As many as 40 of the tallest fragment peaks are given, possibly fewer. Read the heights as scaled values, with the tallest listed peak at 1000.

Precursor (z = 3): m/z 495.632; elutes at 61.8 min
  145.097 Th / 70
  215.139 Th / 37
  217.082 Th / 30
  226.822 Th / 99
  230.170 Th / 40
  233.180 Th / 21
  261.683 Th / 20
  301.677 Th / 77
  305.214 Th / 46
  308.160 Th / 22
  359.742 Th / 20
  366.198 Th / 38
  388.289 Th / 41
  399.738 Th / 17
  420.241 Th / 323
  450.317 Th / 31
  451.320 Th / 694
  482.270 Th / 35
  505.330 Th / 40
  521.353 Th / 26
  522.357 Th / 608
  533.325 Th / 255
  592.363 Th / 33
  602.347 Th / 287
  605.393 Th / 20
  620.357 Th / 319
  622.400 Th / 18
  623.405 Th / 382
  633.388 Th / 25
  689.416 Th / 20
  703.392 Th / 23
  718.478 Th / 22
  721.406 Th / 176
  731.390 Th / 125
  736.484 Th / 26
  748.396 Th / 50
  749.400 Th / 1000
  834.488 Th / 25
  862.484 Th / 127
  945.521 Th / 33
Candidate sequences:
  [TMTpro]-DISELTAK[TMTpro] [99%]
Monoisotopic mass: 1483.8743 Da
Backbone bonds with an ion: 7 of 7
Protein match: Outer membrane protein assembly factor BamA (Bd1493, Q6MMX9)
Position in protein: 330-337
Protein's organism: Bdellovibrio bacteriovorus
Precursor neutral mass: 1483.874 Da
Stretches of unproven order: none
Identified fragments: 215.139 [int. LT] | 217.082 [int. SE] | 261.683 [y2²⁺] | 305.214 [tag ion] | 359.742 [y4-H2O²⁺] | 420.241 [b1] | 451.320 [y1] | 505.330 [a2] | 522.357 [y2] | 533.325 [b2] | 592.363 [a3] | 602.347 [b3-H2O] | 605.393 [y3-H2O] | 620.357 [b3] | 623.405 [y3] | 718.478 [y4-H2O] | 721.406 [a4] | 731.390 [b4-H2O] | 736.484 [y4] | 749.400 [b4] | 834.488 [a5] | 862.484 [b5] | 945.521 [b6-H2O]

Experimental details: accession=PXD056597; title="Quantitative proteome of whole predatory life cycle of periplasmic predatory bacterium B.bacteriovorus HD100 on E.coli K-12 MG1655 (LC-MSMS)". Sample from Bdellovibrio bacteriovorus HD100. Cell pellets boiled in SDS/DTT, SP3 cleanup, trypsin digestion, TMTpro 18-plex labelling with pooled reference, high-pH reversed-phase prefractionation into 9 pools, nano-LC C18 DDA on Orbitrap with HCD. Sample conditions: strain: HD100 and K-12 MG1655; material: cell pellet; genotype: wild type; medium: Ca/HEPES buffer. Peptides were produced with trypsin as the protease. Instrument = Orbitrap Fusion Lumos.